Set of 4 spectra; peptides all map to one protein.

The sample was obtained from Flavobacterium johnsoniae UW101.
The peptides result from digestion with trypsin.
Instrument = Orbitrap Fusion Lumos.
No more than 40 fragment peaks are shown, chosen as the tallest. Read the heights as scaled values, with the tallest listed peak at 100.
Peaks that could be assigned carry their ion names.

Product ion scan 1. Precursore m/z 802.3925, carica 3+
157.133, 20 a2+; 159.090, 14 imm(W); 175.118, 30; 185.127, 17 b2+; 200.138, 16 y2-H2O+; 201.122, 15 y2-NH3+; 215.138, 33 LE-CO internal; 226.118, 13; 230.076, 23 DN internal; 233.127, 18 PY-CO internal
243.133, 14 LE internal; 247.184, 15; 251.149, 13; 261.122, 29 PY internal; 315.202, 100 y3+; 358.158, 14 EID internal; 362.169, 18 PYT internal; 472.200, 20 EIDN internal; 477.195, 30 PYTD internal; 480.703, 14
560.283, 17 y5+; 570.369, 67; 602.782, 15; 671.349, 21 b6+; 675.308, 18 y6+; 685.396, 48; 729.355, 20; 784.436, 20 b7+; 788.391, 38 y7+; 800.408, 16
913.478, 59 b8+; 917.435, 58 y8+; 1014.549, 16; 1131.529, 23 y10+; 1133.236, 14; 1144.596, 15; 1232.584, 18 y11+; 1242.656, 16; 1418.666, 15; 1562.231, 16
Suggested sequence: LAGDKWLEPYTDVEIDNMPAK
Reliability: very high, 99%

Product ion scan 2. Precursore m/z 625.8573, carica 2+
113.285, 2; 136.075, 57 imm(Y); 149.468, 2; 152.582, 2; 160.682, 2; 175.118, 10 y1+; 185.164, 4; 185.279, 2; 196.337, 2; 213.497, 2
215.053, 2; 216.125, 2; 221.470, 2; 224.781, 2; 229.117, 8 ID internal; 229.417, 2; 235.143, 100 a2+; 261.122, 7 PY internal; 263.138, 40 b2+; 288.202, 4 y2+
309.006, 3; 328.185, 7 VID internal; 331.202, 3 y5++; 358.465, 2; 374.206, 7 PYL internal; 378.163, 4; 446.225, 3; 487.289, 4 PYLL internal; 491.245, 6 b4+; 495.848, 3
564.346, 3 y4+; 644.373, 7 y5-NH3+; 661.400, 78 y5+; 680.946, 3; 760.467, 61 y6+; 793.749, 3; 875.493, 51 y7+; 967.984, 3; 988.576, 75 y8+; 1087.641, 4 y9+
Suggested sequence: YVIDVPYLLR
Reliability: very high, 99%

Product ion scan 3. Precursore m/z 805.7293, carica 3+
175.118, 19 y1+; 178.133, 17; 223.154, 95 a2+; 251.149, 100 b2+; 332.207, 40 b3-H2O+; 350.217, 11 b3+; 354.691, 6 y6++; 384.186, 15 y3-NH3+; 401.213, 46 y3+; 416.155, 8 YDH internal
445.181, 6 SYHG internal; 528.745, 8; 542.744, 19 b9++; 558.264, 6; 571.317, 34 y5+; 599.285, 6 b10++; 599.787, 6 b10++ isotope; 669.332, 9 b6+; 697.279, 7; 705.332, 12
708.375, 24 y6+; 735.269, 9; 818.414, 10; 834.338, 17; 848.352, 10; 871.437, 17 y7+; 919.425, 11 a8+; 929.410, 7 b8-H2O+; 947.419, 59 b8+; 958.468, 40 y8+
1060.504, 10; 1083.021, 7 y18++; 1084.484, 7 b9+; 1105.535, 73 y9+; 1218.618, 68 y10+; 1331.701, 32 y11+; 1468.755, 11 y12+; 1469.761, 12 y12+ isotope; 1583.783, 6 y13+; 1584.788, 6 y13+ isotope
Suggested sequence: HLVGFDYDHLLFSYHGIPER
Reliability: very high, 99%

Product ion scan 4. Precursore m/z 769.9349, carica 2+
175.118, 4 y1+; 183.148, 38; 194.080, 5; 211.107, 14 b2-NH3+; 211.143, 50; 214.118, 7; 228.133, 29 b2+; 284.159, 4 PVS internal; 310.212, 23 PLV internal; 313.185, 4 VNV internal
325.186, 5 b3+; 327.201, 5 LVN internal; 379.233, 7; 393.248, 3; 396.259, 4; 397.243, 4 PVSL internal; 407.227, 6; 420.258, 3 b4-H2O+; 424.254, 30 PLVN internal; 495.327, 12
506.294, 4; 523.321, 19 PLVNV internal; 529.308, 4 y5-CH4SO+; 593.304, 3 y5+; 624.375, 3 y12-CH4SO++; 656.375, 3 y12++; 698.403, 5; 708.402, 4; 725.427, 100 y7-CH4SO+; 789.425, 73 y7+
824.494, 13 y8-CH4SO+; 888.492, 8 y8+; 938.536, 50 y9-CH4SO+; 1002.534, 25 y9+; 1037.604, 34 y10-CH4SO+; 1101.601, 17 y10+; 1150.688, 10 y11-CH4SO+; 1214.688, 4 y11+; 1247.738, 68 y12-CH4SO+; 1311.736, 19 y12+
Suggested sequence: VQPLVNVPVSLAM[Oxidation]R
Reliability: very high, 99%

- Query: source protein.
  Ferrochelatase (hemH, A5FLE0).

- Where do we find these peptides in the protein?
  YVIDVPYLLR (32-41), VQPLVNVPVSLAMR (83-96), HLVGFDYDHLLFSYHGIPER (174-193), LAGDKWLEPYTDVEIDNMPAK (253-273).

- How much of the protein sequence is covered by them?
  65 of 337 residues (19%).